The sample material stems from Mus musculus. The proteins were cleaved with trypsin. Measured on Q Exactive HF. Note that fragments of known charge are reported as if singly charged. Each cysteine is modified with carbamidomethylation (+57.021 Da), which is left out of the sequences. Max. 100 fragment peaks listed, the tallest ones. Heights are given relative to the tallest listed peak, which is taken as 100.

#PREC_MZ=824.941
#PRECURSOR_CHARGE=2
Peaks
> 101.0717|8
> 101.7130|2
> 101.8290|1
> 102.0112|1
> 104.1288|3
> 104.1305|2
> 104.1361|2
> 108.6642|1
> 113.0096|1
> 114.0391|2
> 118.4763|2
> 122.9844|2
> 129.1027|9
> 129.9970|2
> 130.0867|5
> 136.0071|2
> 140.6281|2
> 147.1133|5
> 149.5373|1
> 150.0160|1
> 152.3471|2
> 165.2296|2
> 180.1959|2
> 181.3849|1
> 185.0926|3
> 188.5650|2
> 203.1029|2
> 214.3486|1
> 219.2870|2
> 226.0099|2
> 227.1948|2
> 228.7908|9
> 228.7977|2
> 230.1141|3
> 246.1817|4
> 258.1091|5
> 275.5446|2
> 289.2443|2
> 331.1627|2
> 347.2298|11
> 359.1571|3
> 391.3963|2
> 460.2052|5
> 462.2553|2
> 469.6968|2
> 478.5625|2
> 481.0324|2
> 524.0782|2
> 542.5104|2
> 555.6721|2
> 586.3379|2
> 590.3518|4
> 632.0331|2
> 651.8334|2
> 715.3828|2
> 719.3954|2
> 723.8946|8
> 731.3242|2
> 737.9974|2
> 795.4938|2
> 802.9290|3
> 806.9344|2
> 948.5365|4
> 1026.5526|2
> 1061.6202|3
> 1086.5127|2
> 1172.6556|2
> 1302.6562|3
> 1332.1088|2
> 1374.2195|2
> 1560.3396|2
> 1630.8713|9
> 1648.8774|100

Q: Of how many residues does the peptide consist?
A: It contains 14 residues.

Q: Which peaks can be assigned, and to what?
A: 147.1133 y1 +K, 246.1817 y2 +V, 347.2298 y3 +T, 462.2553 y4 +D, 590.3518 y5 +K, 719.3954 y6 +E, 948.5365 y8 +TK, 1061.6202 y9 +L, 723.8946 y12^2 +QEQ, 203.1029 b2 +TT, 331.1627 b3 +Q, 460.2052 b4 +E, 1302.6562 b11, 651.8334 b11^2, 129.1027 y1-H2O, 130.0867 y1-NH3, 1172.6556 y10-NH3, 586.3379 y10-H2O^2, 715.3828 y12-NH3^2, 185.0926 b2-H2O, 1648.8774 p, 359.1571 internal TQE, 101.0717 immonium Q

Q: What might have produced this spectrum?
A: TTQEQLTKEKDTVK
How sure: very high

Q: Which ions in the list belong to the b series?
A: b2, b3, b4 and b11.

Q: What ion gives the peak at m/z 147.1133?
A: m/z 147.1133 is assigned as y1, that is, the last residue (K), charge 1+.

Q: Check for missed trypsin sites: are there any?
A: Yes, 2; the enzyme did not cut after K8 and K10.